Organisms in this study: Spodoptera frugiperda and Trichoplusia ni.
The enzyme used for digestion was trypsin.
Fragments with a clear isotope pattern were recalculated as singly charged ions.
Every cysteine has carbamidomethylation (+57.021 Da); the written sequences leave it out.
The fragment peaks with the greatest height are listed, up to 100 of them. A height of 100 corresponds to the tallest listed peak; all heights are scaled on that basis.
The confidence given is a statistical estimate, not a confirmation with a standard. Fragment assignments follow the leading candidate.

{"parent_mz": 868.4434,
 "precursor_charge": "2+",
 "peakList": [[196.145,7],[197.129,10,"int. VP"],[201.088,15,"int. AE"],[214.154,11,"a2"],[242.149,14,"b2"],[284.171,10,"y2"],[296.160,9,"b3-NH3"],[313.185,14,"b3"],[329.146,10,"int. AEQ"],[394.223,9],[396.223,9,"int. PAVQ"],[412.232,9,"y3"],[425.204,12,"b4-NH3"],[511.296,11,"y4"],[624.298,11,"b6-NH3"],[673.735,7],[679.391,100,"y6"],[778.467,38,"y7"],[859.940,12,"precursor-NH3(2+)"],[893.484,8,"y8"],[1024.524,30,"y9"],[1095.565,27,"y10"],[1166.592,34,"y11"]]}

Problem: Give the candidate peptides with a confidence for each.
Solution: QLAEQAAMDVPAVQHK
Match confidence: 99%
Other contenders: nothing close

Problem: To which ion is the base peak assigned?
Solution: m/z 679.391 corresponds to y6, i.e. the last 6 residues (PAVQHK), charge 1+.

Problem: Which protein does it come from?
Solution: Laminin subunit gamma-1 (LOC113499965, A0A7E5W6Z5, Trichoplusia ni), residues 1400 to 1415.